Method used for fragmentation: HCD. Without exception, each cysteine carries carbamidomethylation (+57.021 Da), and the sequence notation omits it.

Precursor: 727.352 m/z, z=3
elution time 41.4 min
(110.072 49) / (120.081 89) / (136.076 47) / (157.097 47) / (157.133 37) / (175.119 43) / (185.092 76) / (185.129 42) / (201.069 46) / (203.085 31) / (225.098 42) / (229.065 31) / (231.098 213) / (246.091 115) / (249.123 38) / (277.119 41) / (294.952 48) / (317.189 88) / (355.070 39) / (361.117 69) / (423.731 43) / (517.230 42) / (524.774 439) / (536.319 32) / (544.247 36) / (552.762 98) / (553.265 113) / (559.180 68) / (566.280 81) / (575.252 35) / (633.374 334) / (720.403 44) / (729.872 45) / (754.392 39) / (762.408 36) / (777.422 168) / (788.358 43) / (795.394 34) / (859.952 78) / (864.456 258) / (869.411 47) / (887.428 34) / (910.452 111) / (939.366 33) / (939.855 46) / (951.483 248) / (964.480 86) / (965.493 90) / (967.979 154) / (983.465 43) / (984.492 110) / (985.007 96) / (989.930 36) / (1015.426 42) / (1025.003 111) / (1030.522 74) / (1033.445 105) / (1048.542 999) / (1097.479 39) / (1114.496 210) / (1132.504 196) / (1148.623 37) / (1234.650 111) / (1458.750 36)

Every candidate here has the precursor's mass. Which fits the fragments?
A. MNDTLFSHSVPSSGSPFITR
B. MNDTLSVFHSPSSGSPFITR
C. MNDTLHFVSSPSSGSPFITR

MNDTLFSHSVPSSGSPFITR, candidate A. Ion matches (b and y): 22 for A, 17 for B and 17 for C.

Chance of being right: 0.99
What each peak is: 1048.542 y10 | 524.774 y10²⁺ | 633.374 y5 | 864.456 y8 | 951.483 y9 | 1114.496 b10-H2O | 1132.504 b10 | 777.422 y7 | 967.979 y18²⁺ | 246.091 b2 | 1025.003 y19²⁺ | 1234.650 y12 | 1033.445 b9 | 120.081 imm. F | 317.189 y5²⁺ | 859.952 y16²⁺ | 185.092 int. PS | 1030.522 y10-H2O | 361.117 b3 | 110.072 imm. H | 157.097 int. PS-CO | 729.872 y14²⁺ | 720.403 y6 | 175.119 y1 | 423.731 y8-H2O²⁺ | 1015.426 b9-H2O | 517.230 b9²⁺ | 225.098 int. SH | 1458.750 y14 | 575.252 b5 | 536.319 y4 | 229.065 b2-NH3